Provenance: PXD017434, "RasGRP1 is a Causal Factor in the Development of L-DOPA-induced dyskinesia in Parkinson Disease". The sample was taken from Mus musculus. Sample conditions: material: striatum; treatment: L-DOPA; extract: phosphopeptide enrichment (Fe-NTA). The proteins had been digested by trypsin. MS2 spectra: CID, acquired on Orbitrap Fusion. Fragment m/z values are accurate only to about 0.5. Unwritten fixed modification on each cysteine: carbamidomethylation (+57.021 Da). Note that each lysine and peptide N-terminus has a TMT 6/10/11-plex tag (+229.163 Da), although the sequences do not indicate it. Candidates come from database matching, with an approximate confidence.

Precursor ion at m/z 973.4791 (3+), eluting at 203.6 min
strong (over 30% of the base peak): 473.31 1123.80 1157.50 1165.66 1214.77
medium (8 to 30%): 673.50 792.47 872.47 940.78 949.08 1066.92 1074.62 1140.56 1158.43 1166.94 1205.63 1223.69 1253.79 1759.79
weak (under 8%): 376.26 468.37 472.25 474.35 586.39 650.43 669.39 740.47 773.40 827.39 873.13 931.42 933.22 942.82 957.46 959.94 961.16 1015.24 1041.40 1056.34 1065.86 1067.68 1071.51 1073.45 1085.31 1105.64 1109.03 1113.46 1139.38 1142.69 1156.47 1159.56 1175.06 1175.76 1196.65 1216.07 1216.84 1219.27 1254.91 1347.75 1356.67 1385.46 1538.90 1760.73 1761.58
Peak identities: y1 = 376.26; y2 = 473.31; y2 M+1 = 474.35; y3 = 586.39; y4 = 673.50; b6-H3PO4 = 792.47; y14^2 = 872.47; p-H3PO4^3 = 940.78; y17^2 = 1015.24; b8-H2O = 1056.34; b18^2 = 1066.92; b19-H3PO4^2 = 1074.62; y19-H3PO4^2 = 1085.31; b19^2 = 1123.80; y8-NH3 = 1142.69; b9-H2O = 1157.50; b9-H2O M+1 = 1158.43; b20^2 = 1166.94; b21-H2O^2 = 1214.77; b21^2 = 1223.69; b15 = 1759.79; b15 M+1 = 1760.73
Call: SAPS[+79.9663]S[+79.9663]APSTPLSTDAPEFLSIPK
Probability: 0.50
Not ruled out: S[+79.9663]APSS[+79.9663]APSTPLSTDAPEFLSIPK [0.20]; S[+79.9663]APS[+79.9663]SAPSTPLSTDAPEFLSIPK [0.15]; SAPS[+79.9663]SAPST[+79.9663]PLSTDAPEFLSIPK [0.05]
Protein match: Cytoplasmic phosphatidylinositol transfer protein 1 (Pitpnc1, Q8K4R4)
Position in protein: 270-292
Taxon: Mus musculus
Precursor neutral mass: 2917.415 Da